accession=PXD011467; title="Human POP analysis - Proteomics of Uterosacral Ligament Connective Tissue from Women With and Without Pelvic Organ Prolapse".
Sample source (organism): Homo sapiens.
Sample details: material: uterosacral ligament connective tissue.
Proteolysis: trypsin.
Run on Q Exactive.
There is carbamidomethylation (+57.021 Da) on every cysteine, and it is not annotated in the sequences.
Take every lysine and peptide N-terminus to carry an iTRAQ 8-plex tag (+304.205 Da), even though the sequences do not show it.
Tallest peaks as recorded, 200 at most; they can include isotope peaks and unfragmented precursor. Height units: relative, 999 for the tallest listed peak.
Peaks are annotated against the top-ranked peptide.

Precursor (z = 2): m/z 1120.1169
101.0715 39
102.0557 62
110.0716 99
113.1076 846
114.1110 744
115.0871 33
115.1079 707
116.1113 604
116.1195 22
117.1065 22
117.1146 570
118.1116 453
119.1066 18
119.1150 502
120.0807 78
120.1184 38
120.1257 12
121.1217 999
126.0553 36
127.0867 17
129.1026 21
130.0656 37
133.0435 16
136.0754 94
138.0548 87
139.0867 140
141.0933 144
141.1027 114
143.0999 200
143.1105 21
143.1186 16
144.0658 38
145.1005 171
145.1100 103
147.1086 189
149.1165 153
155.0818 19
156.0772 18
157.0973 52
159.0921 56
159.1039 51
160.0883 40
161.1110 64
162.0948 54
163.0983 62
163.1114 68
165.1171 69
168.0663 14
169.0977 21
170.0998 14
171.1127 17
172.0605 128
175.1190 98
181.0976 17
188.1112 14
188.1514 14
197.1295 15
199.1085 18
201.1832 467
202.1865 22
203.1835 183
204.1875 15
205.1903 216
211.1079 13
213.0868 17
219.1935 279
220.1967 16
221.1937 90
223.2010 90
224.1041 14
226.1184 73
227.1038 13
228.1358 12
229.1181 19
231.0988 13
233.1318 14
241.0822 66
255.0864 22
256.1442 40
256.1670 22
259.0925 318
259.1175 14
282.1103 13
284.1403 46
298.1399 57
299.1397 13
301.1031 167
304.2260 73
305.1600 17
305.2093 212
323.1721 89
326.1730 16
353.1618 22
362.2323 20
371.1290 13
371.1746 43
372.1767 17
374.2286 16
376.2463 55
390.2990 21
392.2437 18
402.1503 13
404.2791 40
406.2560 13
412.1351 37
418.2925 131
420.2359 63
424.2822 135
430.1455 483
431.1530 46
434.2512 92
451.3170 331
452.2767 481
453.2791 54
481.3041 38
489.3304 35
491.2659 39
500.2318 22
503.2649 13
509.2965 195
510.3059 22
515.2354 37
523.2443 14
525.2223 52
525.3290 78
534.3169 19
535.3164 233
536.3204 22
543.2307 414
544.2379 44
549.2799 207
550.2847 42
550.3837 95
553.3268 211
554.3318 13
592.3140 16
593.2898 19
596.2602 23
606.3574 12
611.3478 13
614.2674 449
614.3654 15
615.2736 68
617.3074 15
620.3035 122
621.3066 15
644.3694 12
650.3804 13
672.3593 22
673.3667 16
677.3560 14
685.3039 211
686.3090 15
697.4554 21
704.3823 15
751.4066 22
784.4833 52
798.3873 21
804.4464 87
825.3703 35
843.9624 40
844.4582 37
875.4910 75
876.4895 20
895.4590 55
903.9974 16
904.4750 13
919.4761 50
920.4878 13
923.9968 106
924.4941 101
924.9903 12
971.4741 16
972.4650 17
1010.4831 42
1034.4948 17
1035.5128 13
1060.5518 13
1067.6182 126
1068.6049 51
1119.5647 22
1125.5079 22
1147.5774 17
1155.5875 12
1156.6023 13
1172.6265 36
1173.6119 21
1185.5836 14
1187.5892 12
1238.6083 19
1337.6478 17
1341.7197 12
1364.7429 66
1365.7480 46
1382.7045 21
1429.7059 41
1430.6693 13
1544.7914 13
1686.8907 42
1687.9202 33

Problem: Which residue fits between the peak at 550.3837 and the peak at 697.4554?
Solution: The gap amounts to 147.0717; the matching residue is phenylalanine (F) at residue mass 147.0684.

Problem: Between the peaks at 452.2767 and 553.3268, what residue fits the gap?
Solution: With a residue mass of 101.0477, threonine (T) matches the gap of 101.0501.

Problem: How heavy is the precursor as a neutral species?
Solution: Subtract 1.00728 from the m/z and multiply the result by 2: 2238.219 Da.

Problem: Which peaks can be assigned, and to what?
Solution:
mz,ion
101.0715,imm(Q)
102.0557,imm(E)
113.1076,tag reporter
114.1110,tag reporter
115.1079,tag reporter
116.1113,tag reporter
116.1195,tag reporter
117.1065,tag reporter
117.1146,tag reporter
118.1116,tag reporter
119.1066,tag reporter
119.1150,tag reporter
120.1184,tag reporter
121.1217,tag reporter
159.0921,imm(W)
305.2093,whole tag
424.2822,a1
451.3170,y1
452.2767,b1
453.2791,b1 iso1
525.3290,a2
535.3164,b2-H2O
536.3204,b2-H2O iso1
550.3837,y2
553.3268,b2
554.3318,b2 iso1
650.3804,b3
697.4554,y3
784.4833,y4
843.9624,y12++
844.4582,y12++ iso1
875.4910,b5
876.4895,b5 iso1
1067.6182,y6
1155.5875,b8-NH3
1172.6265,b8
1364.7429,y9
1365.7480,y9 iso1
1686.8907,y12

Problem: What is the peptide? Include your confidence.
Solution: FTPPQPAEPWSFVK
Probability correct: 99%
Competing matches: none

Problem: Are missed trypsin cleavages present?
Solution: No missed sites.

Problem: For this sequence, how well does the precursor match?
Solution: The calculated m/z is 1120.1222, so the error is -4.7 ppm.

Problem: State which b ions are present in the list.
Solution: b1, b2, b3, b5 and b8.

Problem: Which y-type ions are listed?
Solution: y1, y2, y3, y4, y6, y9 and y12.